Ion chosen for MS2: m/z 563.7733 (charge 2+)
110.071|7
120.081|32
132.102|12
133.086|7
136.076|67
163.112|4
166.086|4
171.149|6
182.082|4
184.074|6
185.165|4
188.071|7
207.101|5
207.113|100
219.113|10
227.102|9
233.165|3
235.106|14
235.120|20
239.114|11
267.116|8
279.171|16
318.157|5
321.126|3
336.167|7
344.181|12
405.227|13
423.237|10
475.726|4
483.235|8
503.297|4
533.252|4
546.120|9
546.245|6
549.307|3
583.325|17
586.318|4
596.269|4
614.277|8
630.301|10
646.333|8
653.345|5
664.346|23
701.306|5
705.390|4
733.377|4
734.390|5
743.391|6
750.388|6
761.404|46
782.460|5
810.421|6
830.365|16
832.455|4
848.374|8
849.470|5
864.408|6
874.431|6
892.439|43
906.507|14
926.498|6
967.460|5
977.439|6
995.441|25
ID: AYMPHTFFI
Estimated confidence: 99%
Close rivals: nothing close
Elemental formula: C56H75N11O12S; Calculated mass: 1125.5317 Da; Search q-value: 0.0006; Neutral mass: 1125.532 Da
Interpreted peaks:
- immonium H, 110.071
- immonium F, 120.081
- y1, 132.102
- immonium Y, 136.076
- a2, 207.113
- b2, 235.106
- internal PH, 235.120
- internal HT, 239.114
- y2, 279.171
- internal PHT-H2O, 318.157
- internal PHT, 336.167
- internal PHTF, 483.235
- internal HTFF, 533.252
- internal PHTFF, 630.301
- y5-H2O, 646.333
- y5, 664.346
- b6, 701.306
- y6-H2O, 743.391
- y6, 761.404
- b7-H2O, 830.365
- b7, 848.374
- y7-H2O, 874.431
- y7, 892.439
- b8-H2O, 977.439
- b8, 995.441

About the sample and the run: Species of origin: Homo sapiens. HLA class I immunopeptidomics of primary colorectal tumours was combined with matched RNA-seq. The aim was to find tumour-associated and aberrantly expressed tumour-specific antigens, and to test whether microsatellite-stable tumours are antigen poor compared with microsatellite-unstable ones. Each tumour gave one immunoprecipitation, injected twice. Conditions of this sample: material: primary tumor tissue (colon); clinical group: mucinous adenocarcinoma; extract: HLA class I peptides (W6/32 immunoprecipitation). Sample preparation did not include digestion with a protease. MS used: Orbitrap Ascend.